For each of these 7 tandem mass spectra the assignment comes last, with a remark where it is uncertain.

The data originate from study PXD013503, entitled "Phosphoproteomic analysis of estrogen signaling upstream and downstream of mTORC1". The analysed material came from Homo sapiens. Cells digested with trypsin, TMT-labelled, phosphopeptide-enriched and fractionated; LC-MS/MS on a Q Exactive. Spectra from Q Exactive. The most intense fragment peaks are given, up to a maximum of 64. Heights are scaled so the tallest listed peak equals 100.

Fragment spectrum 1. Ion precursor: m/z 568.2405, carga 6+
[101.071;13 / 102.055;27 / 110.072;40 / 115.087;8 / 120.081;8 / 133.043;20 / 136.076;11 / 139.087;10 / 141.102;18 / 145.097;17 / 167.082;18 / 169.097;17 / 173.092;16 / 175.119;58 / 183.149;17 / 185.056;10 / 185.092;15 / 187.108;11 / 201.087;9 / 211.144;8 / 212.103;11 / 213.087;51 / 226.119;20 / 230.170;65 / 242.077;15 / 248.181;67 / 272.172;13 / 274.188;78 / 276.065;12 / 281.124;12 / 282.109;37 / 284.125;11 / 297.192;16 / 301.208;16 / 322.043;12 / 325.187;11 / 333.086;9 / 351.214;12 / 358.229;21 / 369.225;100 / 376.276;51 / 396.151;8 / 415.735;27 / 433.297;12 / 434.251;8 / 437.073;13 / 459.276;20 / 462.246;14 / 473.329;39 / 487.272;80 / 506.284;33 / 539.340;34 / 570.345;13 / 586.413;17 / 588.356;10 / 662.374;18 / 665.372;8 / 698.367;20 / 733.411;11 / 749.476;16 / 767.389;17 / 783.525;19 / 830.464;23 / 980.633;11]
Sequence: unidentified

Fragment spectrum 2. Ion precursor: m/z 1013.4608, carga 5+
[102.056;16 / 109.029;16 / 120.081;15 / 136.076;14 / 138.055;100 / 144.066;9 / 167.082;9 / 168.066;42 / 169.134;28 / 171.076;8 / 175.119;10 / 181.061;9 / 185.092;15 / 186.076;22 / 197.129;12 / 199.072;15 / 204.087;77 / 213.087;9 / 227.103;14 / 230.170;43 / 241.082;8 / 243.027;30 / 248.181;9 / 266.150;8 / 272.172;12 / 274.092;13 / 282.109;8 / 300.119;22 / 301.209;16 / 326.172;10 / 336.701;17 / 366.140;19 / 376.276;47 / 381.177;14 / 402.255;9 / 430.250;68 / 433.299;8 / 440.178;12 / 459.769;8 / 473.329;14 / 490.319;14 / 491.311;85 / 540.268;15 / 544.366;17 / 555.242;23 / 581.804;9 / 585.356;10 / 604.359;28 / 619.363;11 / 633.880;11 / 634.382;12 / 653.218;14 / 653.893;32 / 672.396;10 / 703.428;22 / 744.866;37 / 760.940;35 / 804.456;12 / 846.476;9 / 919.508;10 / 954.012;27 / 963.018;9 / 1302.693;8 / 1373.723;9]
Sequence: unknown

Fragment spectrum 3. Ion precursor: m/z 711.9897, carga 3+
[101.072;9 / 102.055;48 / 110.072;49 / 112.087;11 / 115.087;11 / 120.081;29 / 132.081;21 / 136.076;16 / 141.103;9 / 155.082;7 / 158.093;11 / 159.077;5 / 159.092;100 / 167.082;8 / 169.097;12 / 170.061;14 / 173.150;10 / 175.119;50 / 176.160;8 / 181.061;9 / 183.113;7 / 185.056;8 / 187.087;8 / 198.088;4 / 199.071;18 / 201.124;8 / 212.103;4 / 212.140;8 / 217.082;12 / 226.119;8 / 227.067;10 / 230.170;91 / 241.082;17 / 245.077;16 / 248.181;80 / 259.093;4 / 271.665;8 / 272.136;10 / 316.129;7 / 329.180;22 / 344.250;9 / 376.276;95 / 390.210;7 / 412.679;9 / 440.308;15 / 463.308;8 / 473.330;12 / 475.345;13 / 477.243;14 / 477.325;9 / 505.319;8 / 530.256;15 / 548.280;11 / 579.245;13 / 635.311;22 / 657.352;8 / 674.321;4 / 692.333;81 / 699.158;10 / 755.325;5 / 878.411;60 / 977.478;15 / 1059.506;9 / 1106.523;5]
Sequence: (tmt)-RSS(ph)DSWEVWGSASTNR
Estimated probability: 50%
Alternative assignments: (tmt)-RS(ph)SDSWEVWGSASTNR (50%)
The site of the modification is ambiguous.
Marked peaks (best match):
[101.072;9 "unknown" / 102.055;48 "immonium E" / 110.072;49 "unknown" / 112.087;11 "immonium R-NH3" / 115.087;11 "unknown" / 120.081;29 "unknown" / 132.081;21 "unknown" / 136.076;16 "unknown" / 141.103;9 "unknown" / 155.082;7 "unknown" / 158.093;11 "y1-NH3" / 159.077;5 "unknown" / 159.092;100 "immonium W" / 167.082;8 "unknown" / 169.097;12 "unknown" / 170.061;14 "unknown" / 173.150;10 "unknown" / 175.119;50 "y1" / 176.160;8 "unknown" / 181.061;9 "unknown" / 183.113;7 "unknown" / 185.056;8 "unknown" / 187.087;8 "unknown" / 198.088;4 "unknown" / 199.071;18 "unknown" / 201.124;8 "unknown" / 212.103;4 "unknown" / 212.140;8 "unknown" / 217.082;12 "unknown" / 226.119;8 "unknown" / 227.067;10 "unknown" / 230.170;91 "whole tag" / 241.082;17 "unknown" / 245.077;16 "unknown" / 248.181;80 "unknown" / 259.093;4 "unknown" / 271.665;8 "b3-H3PO4²⁺" / 272.136;10 "y2-NH3" / 316.129;7 "unknown" / 329.180;22 "b4-H3PO4²⁺" / 344.250;9 "unknown" / 376.276;95 "unknown" / 390.210;7 "y3" / 412.679;9 "b5-H2O²⁺" / 440.308;15 "unknown" / 463.308;8 "unknown" / 473.330;12 "unknown" / 475.345;13 "unknown" / 477.243;14 "y4" / 477.325;9 "unknown" / 505.319;8 "unknown" / 530.256;15 "unknown" / 548.280;11 "y5" / 579.245;13 "b7²⁺" / 635.311;22 "y6" / 657.352;8 "b4-H3PO4" / 674.321;4 "y7-H2O" / 692.333;81 "y7" / 699.158;10 "unknown" / 755.325;5 "b4" / 878.411;60 "y8" / 977.478;15 "y9" / 1059.506;9 "b7-H3PO4" / 1106.523;5 "y10"]

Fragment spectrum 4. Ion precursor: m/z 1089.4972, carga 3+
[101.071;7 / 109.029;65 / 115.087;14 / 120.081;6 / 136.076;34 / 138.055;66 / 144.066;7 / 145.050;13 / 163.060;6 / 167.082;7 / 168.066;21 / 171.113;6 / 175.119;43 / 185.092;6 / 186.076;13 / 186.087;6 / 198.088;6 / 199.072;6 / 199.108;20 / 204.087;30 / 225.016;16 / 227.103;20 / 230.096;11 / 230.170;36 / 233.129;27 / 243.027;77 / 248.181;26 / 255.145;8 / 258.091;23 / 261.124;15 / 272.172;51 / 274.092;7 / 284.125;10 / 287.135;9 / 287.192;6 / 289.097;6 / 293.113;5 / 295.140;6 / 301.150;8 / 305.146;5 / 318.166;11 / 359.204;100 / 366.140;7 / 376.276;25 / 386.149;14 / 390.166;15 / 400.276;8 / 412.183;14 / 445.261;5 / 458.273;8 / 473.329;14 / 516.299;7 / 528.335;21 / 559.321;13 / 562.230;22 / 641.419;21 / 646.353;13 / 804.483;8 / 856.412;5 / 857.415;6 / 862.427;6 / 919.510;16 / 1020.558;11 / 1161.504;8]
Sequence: not identified

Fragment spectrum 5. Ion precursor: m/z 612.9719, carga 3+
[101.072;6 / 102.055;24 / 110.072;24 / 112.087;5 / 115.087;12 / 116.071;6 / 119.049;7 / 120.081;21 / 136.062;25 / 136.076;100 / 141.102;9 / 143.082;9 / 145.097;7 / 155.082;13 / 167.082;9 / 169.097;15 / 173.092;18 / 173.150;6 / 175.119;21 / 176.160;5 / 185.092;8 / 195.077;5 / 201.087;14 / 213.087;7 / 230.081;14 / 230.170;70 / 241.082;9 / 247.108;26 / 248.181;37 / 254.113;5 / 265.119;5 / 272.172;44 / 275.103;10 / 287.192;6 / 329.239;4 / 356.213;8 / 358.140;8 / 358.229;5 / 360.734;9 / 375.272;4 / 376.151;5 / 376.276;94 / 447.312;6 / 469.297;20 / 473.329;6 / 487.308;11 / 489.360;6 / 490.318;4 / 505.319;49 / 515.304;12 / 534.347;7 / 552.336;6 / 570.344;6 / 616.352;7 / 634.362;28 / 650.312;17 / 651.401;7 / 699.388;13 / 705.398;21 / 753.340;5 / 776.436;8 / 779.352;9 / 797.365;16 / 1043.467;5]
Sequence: (tmt)-GS(ph)ITEYTAAEEK(tmt)
Estimated probability: 99%
Monoisotopic mass: 1835.8960 Da
Order taken from the database: S2-E5, Y6-T7
Marked peaks:
[101.072;6 "unknown" / 102.055;24 "immonium E" / 110.072;24 "unknown" / 112.087;5 "unknown" / 115.087;12 "internal AA-CO" / 116.071;6 "unknown" / 119.049;7 "unknown" / 120.081;21 "unknown" / 136.062;25 "unknown" / 136.076;100 "immonium Y" / 141.102;9 "unknown" / 143.082;9 "internal AA" / 145.097;7 "internal TA-CO" / 155.082;13 "internal TA-H2O" / 167.082;9 "unknown" / 169.097;15 "unknown" / 173.092;18 "internal TA" / 173.150;6 "unknown" / 175.119;21 "unknown" / 176.160;5 "unknown" / 185.092;8 "unknown" / 195.077;5 "unknown" / 201.087;14 "internal AE" / 213.087;7 "unknown" / 230.081;14 "unknown" / 230.170;70 "whole tag" / 241.082;9 "unknown" / 247.108;26 "internal YT-H2O" / 248.181;37 "unknown" / 254.113;5 "unknown" / 265.119;5 "internal YT" / 272.172;44 "unknown" / 275.103;10 "unknown" / 287.192;6 "b1" / 329.239;4 "unknown" / 356.213;8 "b2-H3PO4" / 358.140;8 "unknown" / 358.229;5 "unknown" / 360.734;9 "unknown" / 375.272;4 "unknown" / 376.151;5 "unknown" / 376.276;94 "y1" / 447.312;6 "unknown" / 469.297;20 "b3-H3PO4" / 473.329;6 "unknown" / 487.308;11 "y2-H2O" / 489.360;6 "unknown" / 490.318;4 "unknown" / 505.319;49 "y2" / 515.304;12 "unknown" / 534.347;7 "unknown" / 552.336;6 "unknown" / 570.344;6 "b4-H3PO4" / 616.352;7 "y3-H2O" / 634.362;28 "y3" / 650.312;17 "b4-H2O" / 651.401;7 "unknown" / 699.388;13 "b5-H3PO4" / 705.398;21 "y4" / 753.340;5 "unknown" / 776.436;8 "y5" / 779.352;9 "b5-H2O" / 797.365;16 "b5" / 1043.467;5 "b7-H2O"]

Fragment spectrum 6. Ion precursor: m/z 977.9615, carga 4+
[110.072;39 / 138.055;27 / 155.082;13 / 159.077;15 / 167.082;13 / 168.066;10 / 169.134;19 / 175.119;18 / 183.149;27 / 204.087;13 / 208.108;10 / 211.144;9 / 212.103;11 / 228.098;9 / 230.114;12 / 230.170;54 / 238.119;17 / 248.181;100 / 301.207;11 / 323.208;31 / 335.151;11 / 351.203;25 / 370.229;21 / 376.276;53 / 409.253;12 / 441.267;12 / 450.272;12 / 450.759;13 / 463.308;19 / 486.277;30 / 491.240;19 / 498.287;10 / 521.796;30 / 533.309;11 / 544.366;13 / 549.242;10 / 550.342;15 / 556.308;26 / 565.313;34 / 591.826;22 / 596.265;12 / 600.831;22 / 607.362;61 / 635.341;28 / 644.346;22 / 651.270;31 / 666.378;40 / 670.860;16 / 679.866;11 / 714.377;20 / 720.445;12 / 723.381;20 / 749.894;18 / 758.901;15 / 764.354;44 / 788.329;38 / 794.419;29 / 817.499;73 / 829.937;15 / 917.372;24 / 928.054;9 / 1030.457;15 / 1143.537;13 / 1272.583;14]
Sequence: unassigned

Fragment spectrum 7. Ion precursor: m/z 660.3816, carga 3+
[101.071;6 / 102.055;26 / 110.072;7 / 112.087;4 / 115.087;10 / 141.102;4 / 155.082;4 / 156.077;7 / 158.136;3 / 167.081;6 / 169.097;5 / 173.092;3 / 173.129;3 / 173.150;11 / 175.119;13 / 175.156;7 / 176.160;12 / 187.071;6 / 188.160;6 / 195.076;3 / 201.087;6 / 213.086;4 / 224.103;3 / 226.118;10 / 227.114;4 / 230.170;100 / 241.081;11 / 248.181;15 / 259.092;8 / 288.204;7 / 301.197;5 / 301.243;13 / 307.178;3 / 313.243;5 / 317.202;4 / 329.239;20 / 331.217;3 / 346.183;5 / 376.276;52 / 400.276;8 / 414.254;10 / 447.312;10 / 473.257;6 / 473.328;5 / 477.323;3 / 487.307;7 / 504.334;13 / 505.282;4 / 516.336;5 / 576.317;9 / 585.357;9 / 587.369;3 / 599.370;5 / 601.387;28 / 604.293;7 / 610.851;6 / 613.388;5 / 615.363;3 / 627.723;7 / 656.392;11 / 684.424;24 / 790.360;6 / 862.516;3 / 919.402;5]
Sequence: (tmt)-VAGGAAPSK(tmt)PAS(ph)AK(tmt)
Estimated probability: 99%
Monoisotopic mass: 1978.1221 Da
Order taken from the database: G3-A5, P7-K9, P10-S12
Marked peaks:
[101.071;6 "unknown" / 102.055;26 "unknown" / 110.072;7 "unknown" / 112.087;4 "unknown" / 115.087;10 "unknown" / 141.102;4 "unknown" / 155.082;4 "unknown" / 156.077;7 "unknown" / 158.136;3 "unknown" / 167.081;6 "unknown" / 169.097;5 "unknown" / 173.092;3 "unknown" / 173.129;3 "unknown" / 173.150;11 "unknown" / 175.119;13 "unknown" / 175.156;7 "unknown" / 176.160;12 "unknown" / 187.071;6 "unknown" / 188.160;6 "unknown" / 195.076;3 "unknown" / 201.087;6 "unknown" / 213.086;4 "unknown" / 224.103;3 "unknown" / 226.118;10 "unknown" / 227.114;4 "unknown" / 230.170;100 "whole tag" / 241.081;11 "unknown" / 248.181;15 "unknown" / 259.092;8 "unknown" / 288.204;7 "unknown" / 301.197;5 "unknown" / 301.243;13 "a1" / 307.178;3 "unknown" / 313.243;5 "unknown" / 317.202;4 "unknown" / 329.239;20 "b1" / 331.217;3 "unknown" / 346.183;5 "unknown" / 376.276;52 "y1" / 400.276;8 "b2" / 414.254;10 "unknown" / 447.312;10 "y2" / 473.257;6 "unknown" / 473.328;5 "unknown" / 477.323;3 "unknown" / 487.307;7 "unknown" / 504.334;13 "unknown" / 505.282;4 "unknown" / 516.336;5 "y3-H3PO4" / 576.317;9 "unknown" / 585.357;9 "b5" / 587.369;3 "y4-H3PO4" / 599.370;5 "b9²⁺" / 601.387;28 "unknown" / 604.293;7 "unknown" / 610.851;6 "unknown" / 613.388;5 "y8-H3PO4²⁺" / 615.363;3 "unknown" / 627.723;7 "parent-H3PO4³⁺" / 656.392;11 "b6" / 684.424;24 "y5-H3PO4" / 790.360;6 "unknown" / 862.516;3 "unknown" / 919.402;5 "unknown"]